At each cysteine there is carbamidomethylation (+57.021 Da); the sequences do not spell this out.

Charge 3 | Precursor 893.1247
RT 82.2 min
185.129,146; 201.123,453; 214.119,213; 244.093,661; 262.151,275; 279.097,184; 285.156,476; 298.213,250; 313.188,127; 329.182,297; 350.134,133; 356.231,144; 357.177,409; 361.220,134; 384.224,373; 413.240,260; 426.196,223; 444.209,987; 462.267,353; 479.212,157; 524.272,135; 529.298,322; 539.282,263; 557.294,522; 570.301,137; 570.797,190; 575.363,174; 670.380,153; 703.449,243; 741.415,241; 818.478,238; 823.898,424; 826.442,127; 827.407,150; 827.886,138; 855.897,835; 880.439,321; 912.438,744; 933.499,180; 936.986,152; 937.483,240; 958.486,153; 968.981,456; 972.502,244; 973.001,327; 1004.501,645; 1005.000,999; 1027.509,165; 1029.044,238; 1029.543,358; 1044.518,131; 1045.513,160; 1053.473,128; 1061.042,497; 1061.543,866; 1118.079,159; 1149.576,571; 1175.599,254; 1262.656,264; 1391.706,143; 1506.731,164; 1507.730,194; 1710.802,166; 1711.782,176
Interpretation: SLQDIIAILGM[+15.9949]DELSEDDKLTVSR (near certain)
Modifications: oxidation on M11; Theoretical neutral mass: 2676.3528 Da; Precursor mass error: -0.2 ppm; Intensity explained: 80%; Cleavages seen: 18 of 23; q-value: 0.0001; Species: Psylliodes chrysocephalus; Measured neutral mass: 2676.352 Da
Assigned peaks:
262.151: y2
361.220: y3
462.267: y4
703.449: y6
818.478: y7
933.499: y8
1149.576: y10
1262.656: y11
1391.706: y12
1506.731: y13
1710.802: y15
855.897: y15(2+)
912.438: y16(2+)
968.981: y17(2+)
1004.501: y18(2+)
1061.042: y19(2+)
201.123: b2
329.182: b3
444.209: b4
557.294: b5
670.380: b6
741.415: b7
1045.513: y9-17
823.898: y15-64(2+)
880.439: y16-64(2+)
936.986: y17-64(2+)
972.502: y18-64(2+)
1029.044: y19-64(2+)
426.196: b4-18
539.282: b5-18
529.298: a5
185.129: internal IA
244.093: internal QD
298.213: internal IIA
357.177: internal LQD
413.240: internal DIIA
937.483: y17-64(2+)+i
973.001: y18-64(2+)+i
1005.000: y18(2+)+i
1029.543: y19-64(2+)+i
1061.543: y19(2+)+i
1507.730: y13+i

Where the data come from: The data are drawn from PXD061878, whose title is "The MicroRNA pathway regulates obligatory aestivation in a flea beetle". The sample under study is from Psylliodes chrysocephalus. Conditions of this sample: material: whole body, adult females (pool of 4). Enzymatic digestion was performed using trypsin. MS2 spectra: HCD, acquired on Q Exactive.